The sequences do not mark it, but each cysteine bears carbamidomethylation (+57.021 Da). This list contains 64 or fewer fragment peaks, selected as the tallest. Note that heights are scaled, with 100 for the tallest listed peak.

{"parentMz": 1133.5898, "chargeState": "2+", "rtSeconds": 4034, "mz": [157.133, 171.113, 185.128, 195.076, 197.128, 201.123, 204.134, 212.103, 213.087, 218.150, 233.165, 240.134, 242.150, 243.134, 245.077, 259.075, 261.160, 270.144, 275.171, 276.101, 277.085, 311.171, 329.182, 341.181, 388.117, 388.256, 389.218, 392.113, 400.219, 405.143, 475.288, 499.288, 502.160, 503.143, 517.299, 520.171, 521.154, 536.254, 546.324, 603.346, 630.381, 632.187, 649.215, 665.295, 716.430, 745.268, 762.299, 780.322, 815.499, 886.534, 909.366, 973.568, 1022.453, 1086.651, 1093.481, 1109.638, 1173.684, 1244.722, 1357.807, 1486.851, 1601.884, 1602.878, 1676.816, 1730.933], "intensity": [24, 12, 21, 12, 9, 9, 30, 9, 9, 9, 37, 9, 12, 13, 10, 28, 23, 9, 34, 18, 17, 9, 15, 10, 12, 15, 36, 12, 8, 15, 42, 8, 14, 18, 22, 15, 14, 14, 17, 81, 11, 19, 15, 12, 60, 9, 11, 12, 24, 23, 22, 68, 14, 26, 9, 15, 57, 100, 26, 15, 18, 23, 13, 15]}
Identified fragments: 204.13 [y2] | 275.17 [y3] | 388.26 [y4] | 475.29 [y5] | 546.32 [y6] | 603.35 [y7] | 716.43 [y8] | 1086.65 [y12] | 1173.68 [y13] | 1244.72 [y14] | 1357.81 [y15] | 1486.85 [y16] | 1601.88 [y17] | 1730.93 [y18] | 261.16 [b2] | 389.22 [b3] | 536.25 [b4] | 665.30 [b5] | 780.32 [b6] | 909.37 [b7] | 1022.45 [b8] | 1093.48 [b9] | 233.17 [a2] | 157.13 [internal IA-28] | 171.11 [internal IG] | 185.13 [internal IA] | 201.12 [internal SL] | 242.15 [internal IQ] | 243.13 [internal EI] | 245.08 [internal ED] | 259.08 [internal M[Oxidation]E-18] | 276.10 [internal QM[Oxidation]] | 277.09 [internal M[Oxidation]E] | 329.18 [internal IGAS] | 392.11 [internal M[Oxidation]ED] | 405.14 [internal QM[Oxidation]E] | 520.17 [internal QM[Oxidation]ED] | 521.15 [internal M[Oxidation]EDE] | 1602.88 [y17 13C]
Best candidate: FIQM[Oxidation]EDEIASVSAIIGASLAGK (99%)
Mods: oxidation on M4
Monoisotopic mass: 2265.1562 Da
Backbone bonds with an ion: 16 of 21
Neutral mass: 2265.165 Da
Order not shown by the fragments: F1-I2, V11-I14, G21-K22

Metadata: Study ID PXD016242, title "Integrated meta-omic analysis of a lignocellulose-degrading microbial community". Sample details: organism: SEM1b microbial consortium (Ruminiclostridium thermocellum, Coprothermobacter proteolyticus, Methanothermobacter thermautotrophicus and others); material: cells from culture; medium: spruce cellulose medium; time: 23 h. Digest: trypsin. Instrument: Q Exactive; fragmentation: HCD.